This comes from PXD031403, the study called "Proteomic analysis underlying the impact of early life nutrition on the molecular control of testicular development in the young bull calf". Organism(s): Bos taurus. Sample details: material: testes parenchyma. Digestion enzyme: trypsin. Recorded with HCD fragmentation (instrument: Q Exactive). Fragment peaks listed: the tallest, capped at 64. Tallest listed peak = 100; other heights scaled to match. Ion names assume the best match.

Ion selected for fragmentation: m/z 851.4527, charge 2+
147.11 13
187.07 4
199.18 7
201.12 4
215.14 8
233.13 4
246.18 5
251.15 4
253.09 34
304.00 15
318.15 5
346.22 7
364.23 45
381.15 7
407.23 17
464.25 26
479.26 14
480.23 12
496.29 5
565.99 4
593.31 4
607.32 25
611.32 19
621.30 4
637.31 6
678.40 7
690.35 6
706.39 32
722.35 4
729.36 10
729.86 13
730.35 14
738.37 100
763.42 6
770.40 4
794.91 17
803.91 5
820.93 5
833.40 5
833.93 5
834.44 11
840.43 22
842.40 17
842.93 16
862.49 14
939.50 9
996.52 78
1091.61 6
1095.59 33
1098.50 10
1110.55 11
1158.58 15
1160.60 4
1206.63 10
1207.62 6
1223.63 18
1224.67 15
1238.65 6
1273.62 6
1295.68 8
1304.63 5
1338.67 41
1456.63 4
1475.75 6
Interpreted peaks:
738.37,y13^2+
996.52,y9
364.23,b3
1338.67,y12
253.09,internal HD
1095.59,y10
706.39,b6
464.25,y4
607.32,b5
840.43,y7
611.32,y5
1223.63,y11
407.23,y3
794.91,y14^2+
842.93,precursor-NH3^2+
862.49,b8
479.26,b4
729.86,y13-NH3^2+
147.11,y1
729.36,y13-H2O^2+
1206.63,y11-NH3
939.50,y8
1295.68,b12
381.15,internal HDQ
199.18,a2
678.40,a6
346.22,b3-H2O
763.42,b7
1238.65,b11
1475.75,y13
318.15,internal GPY
722.35,y6-NH3
251.15,internal LH
201.12,internal VT
Likeliest peptide: LLHDQVGVTQFGPYK - 99%
PTMs: none; Calculated mass: 1700.8886 Da; Intensity explained: 75%; Species: Bos taurus; Order not fixed by the main ion series: T9-Q10, P13-Y14